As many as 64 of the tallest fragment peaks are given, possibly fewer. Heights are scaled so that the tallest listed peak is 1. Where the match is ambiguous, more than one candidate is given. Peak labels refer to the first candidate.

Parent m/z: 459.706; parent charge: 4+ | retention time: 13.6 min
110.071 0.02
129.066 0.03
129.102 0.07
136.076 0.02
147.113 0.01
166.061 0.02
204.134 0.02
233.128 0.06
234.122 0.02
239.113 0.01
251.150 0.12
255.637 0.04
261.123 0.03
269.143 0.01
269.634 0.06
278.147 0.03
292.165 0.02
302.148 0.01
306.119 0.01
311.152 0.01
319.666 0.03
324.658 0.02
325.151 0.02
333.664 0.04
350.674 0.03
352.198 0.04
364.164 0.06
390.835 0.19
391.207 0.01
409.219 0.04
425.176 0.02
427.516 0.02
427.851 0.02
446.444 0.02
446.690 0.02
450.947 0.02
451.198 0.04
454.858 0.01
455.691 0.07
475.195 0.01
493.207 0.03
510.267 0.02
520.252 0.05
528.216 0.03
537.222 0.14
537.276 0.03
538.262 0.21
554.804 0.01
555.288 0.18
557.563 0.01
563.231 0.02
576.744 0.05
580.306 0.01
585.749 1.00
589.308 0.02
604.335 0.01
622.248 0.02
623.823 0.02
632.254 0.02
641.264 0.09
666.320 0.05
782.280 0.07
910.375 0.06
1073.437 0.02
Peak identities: 110.071 (H immonium), 129.102 (y1-H2O), 136.076 (Y immonium), 147.113 (y1), 204.134 (y2), 233.128 (int PY-CO), 239.113 (int HT), 251.150 (b2), 261.123 (int PY), 269.634 (b5²⁺), 292.165 (int YK), 324.658 (b6-H2O²⁺), 325.151 (b6-NH3²⁺), 333.664 (b6²⁺), 352.198 (b3), 364.164 (y3), 390.835 (y9³⁺), 391.207 (b4-H2O), 409.219 (b4), 425.176 (int HTGE), 446.690 (y7-H2O²⁺), 455.691 (y7²⁺), 475.195 (y4-H2O), 493.207 (y4), 510.267 (a5), 520.252 (b5-H2O), 528.216 (y8-H2O²⁺), 537.222 (y8²⁺), 538.262 (b5), 576.744 (y9-H2O²⁺), 585.749 (y9²⁺), 622.248 (y5), 641.264 (y10-NH3²⁺), 666.320 (b6), 782.280 (y6), 910.375 (y7), 1073.437 (y8)
First choice: IHTGEQPYKC(+57.02)EEC(+57.02)GK, 99%
Modified residues: carbamidomethylation on C10 and carbamidomethylation on C13
Intensity explained: 79%
Residues whose order the peaks leave open: I1-H2

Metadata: Sample details: run type: standard. MS/MS fragmentation: HCD. Material: synthetic peptides.